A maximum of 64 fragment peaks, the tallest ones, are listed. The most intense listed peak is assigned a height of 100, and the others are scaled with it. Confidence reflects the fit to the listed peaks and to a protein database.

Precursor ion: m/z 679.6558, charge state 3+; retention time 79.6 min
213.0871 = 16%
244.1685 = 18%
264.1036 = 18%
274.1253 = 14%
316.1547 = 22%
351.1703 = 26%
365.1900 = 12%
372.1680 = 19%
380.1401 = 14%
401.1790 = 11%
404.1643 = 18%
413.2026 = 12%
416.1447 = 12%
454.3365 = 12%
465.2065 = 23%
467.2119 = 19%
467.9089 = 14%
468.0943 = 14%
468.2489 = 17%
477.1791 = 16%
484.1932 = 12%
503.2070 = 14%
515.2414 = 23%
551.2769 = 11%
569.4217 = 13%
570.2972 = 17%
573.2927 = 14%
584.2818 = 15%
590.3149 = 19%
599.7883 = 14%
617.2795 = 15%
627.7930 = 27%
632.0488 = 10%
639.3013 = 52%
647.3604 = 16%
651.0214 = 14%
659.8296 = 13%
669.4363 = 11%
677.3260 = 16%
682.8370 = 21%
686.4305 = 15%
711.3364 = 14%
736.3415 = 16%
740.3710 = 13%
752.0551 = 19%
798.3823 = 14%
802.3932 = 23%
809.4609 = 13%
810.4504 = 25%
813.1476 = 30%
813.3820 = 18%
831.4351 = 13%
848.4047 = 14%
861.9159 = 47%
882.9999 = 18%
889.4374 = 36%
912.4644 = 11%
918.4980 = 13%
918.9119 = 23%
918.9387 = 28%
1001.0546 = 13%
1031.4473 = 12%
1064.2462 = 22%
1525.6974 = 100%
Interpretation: VTDPVGDVMSFIHSFEEK
ID confidence: 90%
Error: -5.2 ppm; Precursor neutral mass: 2035.946 Da
Peaks accounted for: {"316.1547": "b3", "372.1680": "int HSF", "413.2026": "b4", "551.2769": "b6-H2O", "627.7930": "y10(2+)", "639.3013": "y5", "677.3260": "y11(2+)", "889.4374": "y7", "918.9387": "y16(2+)", "1525.6974": "y13"}

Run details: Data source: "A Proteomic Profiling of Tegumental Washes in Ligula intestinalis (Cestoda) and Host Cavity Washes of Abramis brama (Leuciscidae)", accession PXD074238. Experimental condition: extract: PBS wash with protease inhibitors. The digesting enzyme was trypsin. Spectra from timsTOF Pro.